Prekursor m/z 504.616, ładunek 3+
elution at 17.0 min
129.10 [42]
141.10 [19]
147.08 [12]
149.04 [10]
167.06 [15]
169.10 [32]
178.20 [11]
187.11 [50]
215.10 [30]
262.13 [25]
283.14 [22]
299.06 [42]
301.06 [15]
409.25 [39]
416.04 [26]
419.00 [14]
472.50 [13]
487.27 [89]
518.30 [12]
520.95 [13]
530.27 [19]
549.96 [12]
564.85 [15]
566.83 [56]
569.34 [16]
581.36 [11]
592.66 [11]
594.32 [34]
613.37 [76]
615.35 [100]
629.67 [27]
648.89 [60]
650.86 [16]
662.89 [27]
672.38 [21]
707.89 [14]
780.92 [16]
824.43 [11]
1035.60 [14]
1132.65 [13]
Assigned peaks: 141.10 a2 | 169.10 b2 | 283.14 b3 | 518.30 y10^2 | 566.83 y11^2 | 569.34 y5 | 615.35 y12^2 | 672.38 y13^2 | 707.89 y14^2 | 1035.60 y10 | 1132.65 y11
Possible sequences:
* PANPPPSGPKPPISR [probable]
Elemental formula: C68H110N20O19
Calculated mass: 1510.8256 Da
Matched intensity: 29%
Species: Physcomitrium patens
Precursor neutral mass: 1510.826 Da
Residues whose order the peaks leave open: P6-K10, P11-R15

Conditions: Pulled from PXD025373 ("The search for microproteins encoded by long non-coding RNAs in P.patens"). This one is from Physcomitrium patens. Sample details: material: gametophore; extract: endogenous peptides. Proteolytic digestion was not part of the sample preparation. Which instrument and fragmentation? Q Exactive HF and HCD.